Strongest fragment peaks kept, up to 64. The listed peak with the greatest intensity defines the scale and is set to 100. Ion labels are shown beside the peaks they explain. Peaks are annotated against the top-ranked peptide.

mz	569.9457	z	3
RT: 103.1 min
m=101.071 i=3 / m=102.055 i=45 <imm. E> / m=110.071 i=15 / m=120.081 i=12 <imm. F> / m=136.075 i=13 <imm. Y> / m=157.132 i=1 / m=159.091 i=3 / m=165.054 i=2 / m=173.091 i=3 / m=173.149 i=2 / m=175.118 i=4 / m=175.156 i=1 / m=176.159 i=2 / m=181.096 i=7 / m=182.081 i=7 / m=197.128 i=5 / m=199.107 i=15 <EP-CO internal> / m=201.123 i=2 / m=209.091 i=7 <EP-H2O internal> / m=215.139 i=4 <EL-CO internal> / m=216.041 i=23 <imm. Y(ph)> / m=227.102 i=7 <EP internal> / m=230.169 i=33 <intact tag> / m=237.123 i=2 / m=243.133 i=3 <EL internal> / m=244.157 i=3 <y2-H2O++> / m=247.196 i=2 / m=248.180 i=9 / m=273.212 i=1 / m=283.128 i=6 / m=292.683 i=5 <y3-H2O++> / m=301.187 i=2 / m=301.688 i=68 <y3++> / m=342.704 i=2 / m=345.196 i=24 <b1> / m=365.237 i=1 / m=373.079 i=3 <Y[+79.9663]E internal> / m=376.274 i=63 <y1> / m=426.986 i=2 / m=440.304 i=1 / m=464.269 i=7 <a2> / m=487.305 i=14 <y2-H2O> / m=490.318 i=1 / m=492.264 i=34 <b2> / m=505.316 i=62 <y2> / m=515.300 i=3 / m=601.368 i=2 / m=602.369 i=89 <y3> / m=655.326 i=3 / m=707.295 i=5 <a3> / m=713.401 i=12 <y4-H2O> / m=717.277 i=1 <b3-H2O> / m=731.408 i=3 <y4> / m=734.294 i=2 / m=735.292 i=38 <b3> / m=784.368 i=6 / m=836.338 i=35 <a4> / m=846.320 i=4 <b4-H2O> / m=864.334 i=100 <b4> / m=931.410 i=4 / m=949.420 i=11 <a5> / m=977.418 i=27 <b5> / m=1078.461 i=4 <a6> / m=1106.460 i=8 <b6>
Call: [+229.1629]-DFY[+79.9663]ELEPEK[+229.1629] (confident, 99%)
Modifications: a TMT 6/10/11-plex tag on the N-terminus, phosphorylation on Y3 and a TMT 6/10/11-plex tag on K9 | Formula: C70[13C]8H117N12[15N]2O26P | Protein: Glycogen phosphorylase, brain form (Pygb, Q8CI94) | Residues: 471-479 | Taxon: Mus musculus | Observed mass: 1706.815 Da | Order not shown by the fragments: none

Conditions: The sample analysed here came from Mus musculus. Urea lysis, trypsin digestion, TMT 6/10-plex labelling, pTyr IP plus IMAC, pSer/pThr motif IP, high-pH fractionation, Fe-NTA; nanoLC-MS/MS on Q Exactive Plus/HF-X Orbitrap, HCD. Experimental condition: method: TMT labelled, phosphopeptide enrichment, LC-MS/MS; extract: phosphotyrosine enrichment. Enzyme used for proteolysis: trypsin. Peptides were fragmented with HCD.